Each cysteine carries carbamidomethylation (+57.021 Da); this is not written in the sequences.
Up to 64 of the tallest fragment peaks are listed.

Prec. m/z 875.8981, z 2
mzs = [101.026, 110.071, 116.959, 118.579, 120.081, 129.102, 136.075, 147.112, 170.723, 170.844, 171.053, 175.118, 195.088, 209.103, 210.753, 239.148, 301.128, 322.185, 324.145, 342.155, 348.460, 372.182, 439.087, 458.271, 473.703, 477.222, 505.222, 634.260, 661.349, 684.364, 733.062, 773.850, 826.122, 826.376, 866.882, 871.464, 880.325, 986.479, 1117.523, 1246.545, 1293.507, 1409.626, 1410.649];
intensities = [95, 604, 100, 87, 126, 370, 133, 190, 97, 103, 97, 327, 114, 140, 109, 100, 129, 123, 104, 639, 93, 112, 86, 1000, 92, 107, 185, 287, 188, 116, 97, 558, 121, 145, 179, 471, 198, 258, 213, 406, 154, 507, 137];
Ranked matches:
1. FGHYEMDGLQDPVSR (confident)
Calculated mass: 1749.7781 Da | Precursor error: +2.0 ppm | Intensity explained: 66% | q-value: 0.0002 | Protein's organism: Marchantia polymorpha | Residues the ladder does not order: F1-G2, G8-D11, P12-S14
Peak identities:
| m/z | ion |
|---|---|
| 110.071 | imm H |
| 120.081 | imm F |
| 136.075 | imm Y |
| 175.118 | y1+ |
| 195.088 | GH internal |
| 301.128 | HY internal |
| 324.145 | b3-H2O+ |
| 342.155 | b3+ |
| 458.271 | y4+ |
| 477.222 | a4+ |
| 505.222 | b4+ |
| 634.260 | b5+ |
| 773.850 | y13++ |
| 866.882 | precursor-H2O++ |
| 871.464 | y8+ |
| 880.325 | b7+ |
| 986.479 | y9+ |
| 1117.523 | y10+ |
| 1293.507 | b11+ |
| 1409.626 | y12+ |

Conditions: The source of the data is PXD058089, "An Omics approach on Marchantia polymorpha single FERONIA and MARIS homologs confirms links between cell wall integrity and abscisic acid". Source organism: Marchantia polymorpha. Recorded for this sample: run type: fraction series; material: thallus with rhizoids; pooled conditions: Tak-1, Tak-2, Mpfer-1, Mpmri-1; extract: strong cation exchange fractionation; fraction: SCX fraction 8. Digestion of the proteins employed trypsin. The instrument was Q Exactive Plus, and the fragmentation method was HCD.